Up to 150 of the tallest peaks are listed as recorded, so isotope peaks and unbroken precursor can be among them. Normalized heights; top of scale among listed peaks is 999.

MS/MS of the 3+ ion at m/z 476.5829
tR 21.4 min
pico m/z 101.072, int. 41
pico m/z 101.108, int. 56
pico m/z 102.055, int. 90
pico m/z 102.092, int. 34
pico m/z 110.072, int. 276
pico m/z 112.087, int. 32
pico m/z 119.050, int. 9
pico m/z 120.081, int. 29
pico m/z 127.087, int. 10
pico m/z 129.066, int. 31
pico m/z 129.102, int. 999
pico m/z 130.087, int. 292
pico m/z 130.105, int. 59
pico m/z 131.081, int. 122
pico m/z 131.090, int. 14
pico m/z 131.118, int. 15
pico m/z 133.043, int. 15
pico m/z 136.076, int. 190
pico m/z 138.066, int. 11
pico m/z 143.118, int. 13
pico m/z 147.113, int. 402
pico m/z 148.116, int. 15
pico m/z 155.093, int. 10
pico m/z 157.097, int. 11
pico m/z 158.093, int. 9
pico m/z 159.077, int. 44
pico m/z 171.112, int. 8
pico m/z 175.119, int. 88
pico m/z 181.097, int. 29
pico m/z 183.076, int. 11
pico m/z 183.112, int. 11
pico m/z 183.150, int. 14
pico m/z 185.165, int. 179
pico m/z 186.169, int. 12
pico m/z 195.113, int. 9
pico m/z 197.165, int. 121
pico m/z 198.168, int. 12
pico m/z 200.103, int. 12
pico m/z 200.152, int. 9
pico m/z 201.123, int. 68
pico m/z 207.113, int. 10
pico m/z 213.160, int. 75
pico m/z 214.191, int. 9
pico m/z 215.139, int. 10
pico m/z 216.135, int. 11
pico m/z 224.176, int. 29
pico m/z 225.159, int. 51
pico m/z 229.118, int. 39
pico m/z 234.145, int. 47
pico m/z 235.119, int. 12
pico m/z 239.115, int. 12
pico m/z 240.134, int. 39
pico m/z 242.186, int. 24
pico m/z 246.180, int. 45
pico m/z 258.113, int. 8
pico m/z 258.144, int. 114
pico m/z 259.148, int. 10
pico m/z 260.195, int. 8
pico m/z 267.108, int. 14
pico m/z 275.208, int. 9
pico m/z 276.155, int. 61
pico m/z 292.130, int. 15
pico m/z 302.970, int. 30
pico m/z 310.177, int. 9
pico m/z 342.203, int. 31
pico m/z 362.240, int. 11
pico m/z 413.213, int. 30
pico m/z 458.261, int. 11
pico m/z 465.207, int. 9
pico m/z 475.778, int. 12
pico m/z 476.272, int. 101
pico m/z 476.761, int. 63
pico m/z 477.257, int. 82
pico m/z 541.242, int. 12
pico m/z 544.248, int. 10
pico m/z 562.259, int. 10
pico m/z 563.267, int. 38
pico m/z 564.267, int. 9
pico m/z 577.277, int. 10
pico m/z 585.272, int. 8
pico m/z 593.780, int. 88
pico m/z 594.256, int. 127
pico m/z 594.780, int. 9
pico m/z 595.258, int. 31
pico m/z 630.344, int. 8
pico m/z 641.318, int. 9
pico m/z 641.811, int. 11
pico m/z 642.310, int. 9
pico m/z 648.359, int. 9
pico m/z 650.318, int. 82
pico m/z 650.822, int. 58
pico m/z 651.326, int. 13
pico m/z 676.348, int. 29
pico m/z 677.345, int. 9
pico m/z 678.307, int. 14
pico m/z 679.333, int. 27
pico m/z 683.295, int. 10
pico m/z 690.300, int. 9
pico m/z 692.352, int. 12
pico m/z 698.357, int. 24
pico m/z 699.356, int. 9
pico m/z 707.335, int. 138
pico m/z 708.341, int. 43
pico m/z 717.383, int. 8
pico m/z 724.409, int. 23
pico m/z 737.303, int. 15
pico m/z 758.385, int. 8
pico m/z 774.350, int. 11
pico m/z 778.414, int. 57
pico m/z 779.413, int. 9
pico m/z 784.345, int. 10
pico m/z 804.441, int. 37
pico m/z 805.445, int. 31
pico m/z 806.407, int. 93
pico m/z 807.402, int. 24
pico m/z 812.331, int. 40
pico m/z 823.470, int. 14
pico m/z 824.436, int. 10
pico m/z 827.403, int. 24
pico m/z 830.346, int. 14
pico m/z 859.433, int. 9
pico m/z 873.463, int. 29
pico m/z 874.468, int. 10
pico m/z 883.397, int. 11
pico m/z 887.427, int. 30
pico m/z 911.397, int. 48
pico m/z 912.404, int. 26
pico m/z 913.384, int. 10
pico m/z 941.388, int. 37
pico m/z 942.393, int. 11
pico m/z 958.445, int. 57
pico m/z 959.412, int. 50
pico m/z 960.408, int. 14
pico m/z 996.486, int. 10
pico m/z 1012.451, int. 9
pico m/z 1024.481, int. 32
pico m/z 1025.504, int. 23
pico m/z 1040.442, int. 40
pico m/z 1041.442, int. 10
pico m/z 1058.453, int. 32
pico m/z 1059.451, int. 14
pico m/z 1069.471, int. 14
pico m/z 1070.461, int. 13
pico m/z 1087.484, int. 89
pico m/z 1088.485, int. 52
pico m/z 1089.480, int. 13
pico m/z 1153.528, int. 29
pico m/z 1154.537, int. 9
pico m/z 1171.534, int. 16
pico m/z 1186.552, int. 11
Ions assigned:
147.113 y1 +K
276.155 y2 +E
413.213 y3 +H
207.113 y3(2+)
698.357 y5 +RE
827.403 y6 +E
958.445 y7 +M
1087.484 y8 +E
544.248 y8(2+)
1186.552 y9 +V
593.780 y9(2+)
650.318 y10(2+) +L
242.186 b2 +KL
641.318 b10(2+)
129.102 y1-H2O
130.087 y1-NH3
258.144 y2-H2O
1069.471 y8-H2O
1070.461 y8-NH3
585.272 y9-NH3(2+)
641.811 y10-NH3(2+)
224.176 b2-H2O
225.159 b2-NH3
101.108 a1
214.191 a2
342.203 int. LVE
102.055 immonium E
110.072 immonium H
112.087 immonium R-NH3
130.105 y1-H2O M+1
131.090 y1-NH3 M+1
148.116 y1 M+1
259.148 y2-H2O M+1
642.310 y10-NH3(2+) M+1
650.822 y10(2+) M+1
651.326 y10(2+) M+2
699.356 y5 M+1
1088.485 y8 M+1
1089.480 y8 M+2
Putative peptide: KLVEMEREHEK, firm, 99%
Modifications: none | Theoretical neutral mass: 1426.7238 Da | Precursor error: +2.1 ppm | Share of listed intensity explained: 49% | Protein's organism: Homo sapiens | Precursor neutral mass: 1426.727 Da | Residues whose order the peaks leave open: R7-E8

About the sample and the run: The sample was taken from Homo sapiens. Conditions of this sample: material: cell line; strain: OVCAR5. Protease used: trypsin. Fragmentation mode: HCD.